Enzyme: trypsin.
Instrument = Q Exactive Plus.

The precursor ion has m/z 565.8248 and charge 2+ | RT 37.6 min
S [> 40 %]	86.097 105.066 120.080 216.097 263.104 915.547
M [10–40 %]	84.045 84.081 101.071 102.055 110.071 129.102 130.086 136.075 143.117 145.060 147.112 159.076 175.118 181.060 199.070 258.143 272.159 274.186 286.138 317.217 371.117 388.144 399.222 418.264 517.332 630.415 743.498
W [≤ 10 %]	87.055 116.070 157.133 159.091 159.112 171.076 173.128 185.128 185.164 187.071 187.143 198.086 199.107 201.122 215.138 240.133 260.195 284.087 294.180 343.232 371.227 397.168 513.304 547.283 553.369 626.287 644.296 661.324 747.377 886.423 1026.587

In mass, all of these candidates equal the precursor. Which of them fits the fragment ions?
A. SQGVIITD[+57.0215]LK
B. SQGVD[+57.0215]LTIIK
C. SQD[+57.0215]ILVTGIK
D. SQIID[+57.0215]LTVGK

Selected: C, SQD[+57.0215]ILVTGIK. Compare the matched b and y ions: 4 for A, 4 for B, 10 for C and 4 for D.

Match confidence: 90%
Peaks accounted for:
imm Q-NH3: 84.045
imm K-NH3: 84.081
imm L/I: 86.097
imm Q: 101.071
y1-H2O: 129.102
y1-NH3: 130.086
y1: 147.112
int. TG: 159.076
int. VT-CO: 173.128
b2-H2O: 198.086
b2-NH3: 199.070
int. VT: 201.122
b2: 216.097
int. VTG-H2O: 240.133
int. VTG: 258.143
y2: 260.195
int. TGI: 272.159
int. D[+57.0215]I: 286.138
y3: 317.217
b3-NH3: 371.117
int. LVTG: 371.227
b3: 388.144
int. D[+57.0215]IL: 399.222
y4: 418.264
y9-H2O^2: 513.304
y5: 517.332
y6: 630.415
y7: 743.498
y8: 915.547
y9-NH3: 1026.587